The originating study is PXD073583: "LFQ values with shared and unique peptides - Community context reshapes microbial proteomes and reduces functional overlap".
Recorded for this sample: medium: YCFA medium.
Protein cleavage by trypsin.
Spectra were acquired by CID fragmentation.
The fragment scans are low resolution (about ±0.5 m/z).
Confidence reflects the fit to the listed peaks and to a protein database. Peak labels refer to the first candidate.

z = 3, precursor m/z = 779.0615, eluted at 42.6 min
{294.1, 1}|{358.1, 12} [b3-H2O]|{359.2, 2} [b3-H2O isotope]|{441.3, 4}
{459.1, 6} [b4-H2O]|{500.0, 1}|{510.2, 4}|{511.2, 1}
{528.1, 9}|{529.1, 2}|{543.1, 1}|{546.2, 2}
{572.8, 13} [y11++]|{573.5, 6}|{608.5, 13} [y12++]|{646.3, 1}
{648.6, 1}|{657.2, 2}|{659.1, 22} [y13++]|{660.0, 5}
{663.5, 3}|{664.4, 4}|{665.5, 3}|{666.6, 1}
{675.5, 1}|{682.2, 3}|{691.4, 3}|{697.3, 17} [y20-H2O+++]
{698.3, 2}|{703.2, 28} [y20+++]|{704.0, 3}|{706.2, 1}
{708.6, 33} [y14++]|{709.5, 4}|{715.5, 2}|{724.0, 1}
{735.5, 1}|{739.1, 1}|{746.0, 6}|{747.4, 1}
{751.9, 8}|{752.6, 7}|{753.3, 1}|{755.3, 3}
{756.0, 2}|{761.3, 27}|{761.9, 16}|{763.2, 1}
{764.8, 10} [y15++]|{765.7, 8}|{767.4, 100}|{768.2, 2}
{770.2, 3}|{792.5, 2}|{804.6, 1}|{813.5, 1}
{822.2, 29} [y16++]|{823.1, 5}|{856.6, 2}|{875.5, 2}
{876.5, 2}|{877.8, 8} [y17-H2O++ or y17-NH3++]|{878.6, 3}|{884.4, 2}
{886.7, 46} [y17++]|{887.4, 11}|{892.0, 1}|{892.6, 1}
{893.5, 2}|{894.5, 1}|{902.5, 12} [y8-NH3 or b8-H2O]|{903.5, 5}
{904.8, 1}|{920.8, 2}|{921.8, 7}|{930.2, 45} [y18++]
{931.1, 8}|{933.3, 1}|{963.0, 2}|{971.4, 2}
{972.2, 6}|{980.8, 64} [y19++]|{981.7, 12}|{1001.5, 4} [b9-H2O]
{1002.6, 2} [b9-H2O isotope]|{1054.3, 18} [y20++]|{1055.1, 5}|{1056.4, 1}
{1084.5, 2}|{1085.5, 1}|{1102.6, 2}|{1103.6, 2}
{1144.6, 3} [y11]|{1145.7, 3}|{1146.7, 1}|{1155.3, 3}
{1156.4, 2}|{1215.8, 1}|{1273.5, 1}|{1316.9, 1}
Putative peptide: EVM(+15.99)TSENLVTAPAGTTLEEAKK 99%
Elemental formula: C98H167N25O38S
Share of listed intensity explained: 51%
Cleavages seen: 10 of 21
Source protein: Inosine-5'-monophosphate dehydrogenase (guaB, A0A1M6F4A8)
Position in protein: 150-171
Taxon: Butyrivibrio fibrisolvens